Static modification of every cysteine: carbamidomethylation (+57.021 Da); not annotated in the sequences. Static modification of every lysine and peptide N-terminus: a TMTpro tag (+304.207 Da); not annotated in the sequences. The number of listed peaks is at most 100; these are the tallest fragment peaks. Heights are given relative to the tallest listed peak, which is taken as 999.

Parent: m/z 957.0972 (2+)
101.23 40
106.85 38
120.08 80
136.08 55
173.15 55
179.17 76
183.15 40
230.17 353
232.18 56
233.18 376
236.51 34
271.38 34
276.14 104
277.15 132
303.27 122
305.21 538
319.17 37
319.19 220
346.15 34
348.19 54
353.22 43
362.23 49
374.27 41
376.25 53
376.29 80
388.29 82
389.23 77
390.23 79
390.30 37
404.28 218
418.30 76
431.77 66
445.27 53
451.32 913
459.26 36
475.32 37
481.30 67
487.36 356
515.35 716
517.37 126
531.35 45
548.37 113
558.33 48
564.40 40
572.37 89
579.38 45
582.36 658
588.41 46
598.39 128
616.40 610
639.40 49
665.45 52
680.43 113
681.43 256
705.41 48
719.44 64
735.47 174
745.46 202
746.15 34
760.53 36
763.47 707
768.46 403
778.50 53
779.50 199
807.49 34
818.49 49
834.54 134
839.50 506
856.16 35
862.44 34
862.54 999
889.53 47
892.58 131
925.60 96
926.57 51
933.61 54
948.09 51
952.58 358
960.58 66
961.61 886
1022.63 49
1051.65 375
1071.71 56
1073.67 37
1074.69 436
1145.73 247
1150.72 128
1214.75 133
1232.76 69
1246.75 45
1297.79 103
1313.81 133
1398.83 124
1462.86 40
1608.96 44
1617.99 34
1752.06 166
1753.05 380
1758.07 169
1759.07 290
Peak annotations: 120.08 imm. F, 305.21 intact tag, 348.19 int TFV, 374.27 a1, 451.32 y1, 487.36 a2, 515.35 b2, 582.36 y2, 588.41 a3, 598.39 b3-H2O, 616.40 b3, 681.43 y3, 735.47 a4, 745.46 b4-H2O, 763.47 b4, 768.46 y4, 834.54 a5, 839.50 y5, 862.54 b5, 933.61 a6, 948.09 parent-H2O^2, 952.58 y6, 961.61 b6, 1051.65 y7, 1074.69 b7, 1145.73 b8, 1150.72 y8, 1214.75 b9-H2O, 1232.76 b9, 1297.79 y9, 1313.81 b10-H2O, 1398.83 y10, 1462.86 b11
Top hit: PITFVVLASVMK 99%
Monoisotopic mass: 1912.1717 Da
Precursor error: +4.3 ppm
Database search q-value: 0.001
Taxon: Homo sapiens
Residues the ladder does not order: P1-I2

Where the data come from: Sample source (organism): Homo sapiens. Experimental condition: material: cells; health: childhood B cell precursor acute lymphoblastic leukemia; extract: soluble protein after heat treatment; fraction: 56. Protease: trypsin. The peptide ions were fragmented by HCD; the mass spectrometer was Q Exactive HF.